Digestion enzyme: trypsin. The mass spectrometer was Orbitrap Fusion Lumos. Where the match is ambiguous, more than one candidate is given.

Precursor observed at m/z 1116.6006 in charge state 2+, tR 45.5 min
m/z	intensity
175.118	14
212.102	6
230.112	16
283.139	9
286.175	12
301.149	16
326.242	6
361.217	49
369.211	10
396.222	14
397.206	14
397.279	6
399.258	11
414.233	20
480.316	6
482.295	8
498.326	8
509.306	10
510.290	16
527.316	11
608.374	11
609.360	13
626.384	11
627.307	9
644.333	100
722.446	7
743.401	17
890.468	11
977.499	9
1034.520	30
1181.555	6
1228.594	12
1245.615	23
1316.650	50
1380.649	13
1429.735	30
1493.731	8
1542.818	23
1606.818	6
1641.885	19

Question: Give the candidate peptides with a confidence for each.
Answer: QTALIVLLAQM[Oxidation]GSFVPADSVR (0.99)

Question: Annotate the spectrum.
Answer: 644.333 [y6] | 1316.650 [y13-CH4SO] | 361.217 [y3] | 1429.735 [y14-CH4SO] | 1034.520 [y10] | 1245.615 [y12-CH4SO] | 1542.818 [y15-CH4SO] | 414.233 [b4] | 1641.885 [y16-CH4SO] | 743.401 [y7] | 301.149 [b3] | 230.112 [b2] | 510.290 [b5-NH3] | 397.206 [b4-NH3] | 396.222 [b4-H2O] | 175.118 [y1] | 1380.649 [y13] | 609.360 [b6-NH3] | 286.175 [internal-TAL] | 399.258 [internal-TALI] | 890.468 [y8] | 527.316 [b5] | 626.384 [b6] | 608.374 [b6-H2O] | 509.306 [b5-H2O] | 627.307 [y6-NH3] | 283.139 [b3-H2O] | 977.499 [y9] | 1493.731 [y14] | 722.446 [b7-NH3] | 326.242 [internal-LIV] | 212.102 [b2-H2O] | 397.279 [internal-ALIV] | 1181.555 [y11] | 1606.818 [y15]

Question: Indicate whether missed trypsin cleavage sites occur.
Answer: None were missed.

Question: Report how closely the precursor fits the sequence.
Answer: Theory gives m/z 1116.6065; the error is then -5.3 ppm.

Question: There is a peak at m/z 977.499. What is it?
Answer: The peak at m/z 977.499 is the ion y9, which here means the last 9 residues (SFVPADSVR), charge 1+.